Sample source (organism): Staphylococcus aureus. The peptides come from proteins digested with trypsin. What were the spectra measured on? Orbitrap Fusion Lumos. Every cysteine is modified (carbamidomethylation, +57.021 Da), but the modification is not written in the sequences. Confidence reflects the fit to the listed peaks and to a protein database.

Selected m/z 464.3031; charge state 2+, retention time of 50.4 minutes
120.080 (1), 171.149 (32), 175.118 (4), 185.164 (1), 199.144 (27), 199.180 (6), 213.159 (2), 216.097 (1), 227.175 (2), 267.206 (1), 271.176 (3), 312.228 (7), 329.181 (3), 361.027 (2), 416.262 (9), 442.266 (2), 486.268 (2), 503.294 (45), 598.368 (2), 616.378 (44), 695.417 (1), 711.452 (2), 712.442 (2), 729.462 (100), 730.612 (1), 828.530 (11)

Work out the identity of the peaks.
175.118 -> y1 +R, 416.262 -> y4 +GAL, 503.294 -> y5 +S, 616.378 -> y6 +L, 729.462 -> y7 +L, 828.530 -> y8 +V, 199.144 -> b2 +VV, 312.228 -> b3 +L, 271.176 -> y2-NH3, 486.268 -> y5-NH3, 598.368 -> y6-H2O, 711.452 -> y7-H2O, 712.442 -> y7-NH3, 171.149 -> a2, 185.164 -> int. VL-CO, 199.180 -> int. LL-CO, 213.159 -> int. VL, 216.097 -> int. SGA, 227.175 -> int. LL, 329.181 -> int. LSGA

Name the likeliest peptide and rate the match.
VVLLSGALR - 99%

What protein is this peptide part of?
Carboxylic ester hydrolase (pnbA, A0A8G2I3J0), residues 211 to 219; number of other genes with the same peptide: 6.

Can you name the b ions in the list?
b2 and b3.

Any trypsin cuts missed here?
Zero missed sites.

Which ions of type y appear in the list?
y1, y4, y5, y6, y7 and y8.